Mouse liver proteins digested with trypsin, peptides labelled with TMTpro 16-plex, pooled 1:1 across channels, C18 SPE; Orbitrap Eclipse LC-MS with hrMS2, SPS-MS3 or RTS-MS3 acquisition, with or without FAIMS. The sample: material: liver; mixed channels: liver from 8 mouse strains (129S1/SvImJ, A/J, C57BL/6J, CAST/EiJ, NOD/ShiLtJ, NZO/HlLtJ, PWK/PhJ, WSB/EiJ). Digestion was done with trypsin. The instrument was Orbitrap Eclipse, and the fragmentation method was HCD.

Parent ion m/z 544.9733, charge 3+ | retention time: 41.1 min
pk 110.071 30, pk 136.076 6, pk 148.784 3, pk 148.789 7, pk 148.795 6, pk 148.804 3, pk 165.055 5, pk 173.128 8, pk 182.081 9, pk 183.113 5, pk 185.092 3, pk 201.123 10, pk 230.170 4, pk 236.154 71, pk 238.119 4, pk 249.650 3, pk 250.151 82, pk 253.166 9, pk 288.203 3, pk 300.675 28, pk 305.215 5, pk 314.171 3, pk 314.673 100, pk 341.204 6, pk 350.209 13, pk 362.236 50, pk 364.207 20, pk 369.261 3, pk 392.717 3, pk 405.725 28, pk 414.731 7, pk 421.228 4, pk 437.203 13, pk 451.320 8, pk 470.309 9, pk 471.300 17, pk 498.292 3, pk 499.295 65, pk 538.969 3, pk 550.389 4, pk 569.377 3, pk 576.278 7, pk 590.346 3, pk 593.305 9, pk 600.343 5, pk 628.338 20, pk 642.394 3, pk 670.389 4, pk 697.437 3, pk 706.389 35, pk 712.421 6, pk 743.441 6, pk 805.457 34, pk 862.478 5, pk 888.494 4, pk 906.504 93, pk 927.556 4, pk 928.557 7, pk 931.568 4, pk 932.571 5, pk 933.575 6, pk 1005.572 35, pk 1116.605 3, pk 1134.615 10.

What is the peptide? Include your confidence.
(+304.21)-GHEVTVLRPSAY (0.99)

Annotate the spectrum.
314.673 b3++ | 906.504 y8+ | 250.151 b2++ | 499.295 b2+ | 362.236 b1+ | 706.389 y6+ | 1005.572 y9+ | 805.457 y7+ | 110.071 Imm-H | 405.725 b5-H2O++ | 628.338 b3+ | 364.207 b4++ | 471.300 a2+ | 437.203 y4+ | 201.123 internal VT | 1134.615 y10+ | 182.081 y1+ | 593.305 y5+ | 470.309 internal TVLR | 173.128 internal VT-CO | 414.731 b5++ | 576.278 y5-NH3+ | 136.076 Imm-Y | 600.343 a3+ | 305.215 whole tag | 183.113 internal VT-H2O | 888.494 y8-H2O+ | 538.969 precursor-H2O+++ | 369.261 internal VLR | 1116.605 y10-H2O+ | 590.346 b8-NH3++ | 185.092 internal PS

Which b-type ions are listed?
b1, b2, b3, b4 and b5.

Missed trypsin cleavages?
None present.

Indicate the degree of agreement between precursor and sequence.
The theoretical m/z is 544.9725, which gives an error of +1.5 ppm.

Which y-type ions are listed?
y1, y4, y5, y6, y7, y8, y9 and y10.